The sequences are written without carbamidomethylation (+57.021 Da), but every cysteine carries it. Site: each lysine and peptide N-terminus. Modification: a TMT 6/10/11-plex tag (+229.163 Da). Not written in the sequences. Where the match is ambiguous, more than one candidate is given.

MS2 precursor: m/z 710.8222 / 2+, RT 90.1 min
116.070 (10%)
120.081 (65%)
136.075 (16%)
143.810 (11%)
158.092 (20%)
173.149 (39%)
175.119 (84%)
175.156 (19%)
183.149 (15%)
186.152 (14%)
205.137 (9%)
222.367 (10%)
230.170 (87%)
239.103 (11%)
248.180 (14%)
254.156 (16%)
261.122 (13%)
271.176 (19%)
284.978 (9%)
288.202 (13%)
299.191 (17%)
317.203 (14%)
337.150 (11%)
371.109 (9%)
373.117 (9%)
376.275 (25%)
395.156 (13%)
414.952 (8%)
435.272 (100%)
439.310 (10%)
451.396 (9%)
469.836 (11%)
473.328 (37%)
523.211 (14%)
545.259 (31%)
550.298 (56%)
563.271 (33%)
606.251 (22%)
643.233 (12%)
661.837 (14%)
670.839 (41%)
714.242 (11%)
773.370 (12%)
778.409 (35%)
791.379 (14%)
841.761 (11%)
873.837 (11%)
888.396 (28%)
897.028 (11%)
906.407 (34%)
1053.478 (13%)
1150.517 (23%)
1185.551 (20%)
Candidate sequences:
#1 S[Phospho]MDIDDFIR | very strong, 99%
Modifications: phosphorylation on S1
Molecular formula: C55[13C]4H95N13[15N]O22PS
Calculated monoisotopic mass: 1419.6308 Da
Error: -0.7 ppm
Share of listed intensity explained: 47%
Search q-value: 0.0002
Taxon: Homo sapiens
Stretches of unproven order: S1-D3, I4-D5
Assignments: 175.119: y(1), 288.202: y(2), 435.272: y(3), 550.298: y(4), 778.409: y(6), 643.233: b(3), 158.092: y(1)-NH3, 271.176: y(2)-NH3, 545.259: b(3)-H3PO4, 773.370: b(5)-H3PO4, 888.396: b(6)-H3PO4, 661.837: p-H3PO4 2+, 120.081: imm. F, 230.170: whole tag

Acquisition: Sample from Homo sapiens. Experimental condition: material: biliary tract cancer cells; strain: KKU-100; time: 15 min; extract: Fe(III)-IMAC phosphopeptide enrichment. The protease here was trypsin. Acquisition was done on Q Exactive.